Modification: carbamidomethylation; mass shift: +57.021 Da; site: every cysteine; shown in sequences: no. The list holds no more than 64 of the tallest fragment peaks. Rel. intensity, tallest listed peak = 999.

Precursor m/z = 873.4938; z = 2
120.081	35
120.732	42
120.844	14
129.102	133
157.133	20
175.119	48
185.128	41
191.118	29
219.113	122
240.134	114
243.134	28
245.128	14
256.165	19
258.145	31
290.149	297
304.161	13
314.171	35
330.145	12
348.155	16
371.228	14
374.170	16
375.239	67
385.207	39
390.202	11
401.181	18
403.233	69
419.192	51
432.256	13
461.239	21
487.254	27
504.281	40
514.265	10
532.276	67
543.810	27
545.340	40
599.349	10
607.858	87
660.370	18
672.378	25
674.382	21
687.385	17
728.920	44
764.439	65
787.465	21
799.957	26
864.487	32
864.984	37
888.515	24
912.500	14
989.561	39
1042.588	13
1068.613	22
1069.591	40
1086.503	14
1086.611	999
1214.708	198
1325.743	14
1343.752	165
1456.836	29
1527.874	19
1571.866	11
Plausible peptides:
1. FAALEKPTTLELKER - 0.99
Modified residues: none
Mass error: +0.4 ppm
Matched intensity: 87%
Bonds covered: 14 of 14
Neutral mass: 1744.973 Da
Order not fixed by the main ion series: none
Annotation: [(120.08, "imm(F)"), (157.13, "internal-AL-CO"), (175.12, "y1"), (185.13, "internal-AL"), (191.12, "a2"), (219.11, "b2"), (240.13, "internal-EK-H2O"), (243.13, "internal-LE"), (256.17, "internal-AAL"), (258.15, "internal-EK"), (290.15, "b3"), (304.16, "y2"), (314.17, "internal-ALE"), (371.23, "internal-LEK"), (375.24, "a4"), (385.21, "internal-AALE"), (403.23, "b4"), (432.26, "y3"), (504.28, "a5"), (514.27, "b5-H2O"), (532.28, "b5"), (543.81, "y9++"), (545.34, "y4"), (599.35, "y10-NH3++"), (607.86, "y10++"), (660.37, "b6"), (672.38, "y11++"), (674.38, "y5"), (728.92, "y12++"), (764.44, "y13++"), (787.47, "y6"), (799.96, "y14++"), (864.49, "precursor-H2O++"), (864.98, "precursor-NH3++"), (888.52, "y7"), (989.56, "y8"), (1069.59, "y9-NH3"), (1086.61, "y9"), (1214.71, "y10"), (1325.74, "y11-H2O"), (1343.75, "y11"), (1456.84, "y12"), (1527.87, "y13"), (1571.87, "b14")]

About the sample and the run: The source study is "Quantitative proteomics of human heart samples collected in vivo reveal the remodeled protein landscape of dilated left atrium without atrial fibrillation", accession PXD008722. Species: Homo sapiens. Sample conditions: material: right atrium biopsy; clinical group: mitral valve regurgitation; fraction: 8. The digest was prepared with trypsin. Peptides were fragmented with HCD and the spectra were recorded on Q Exactive.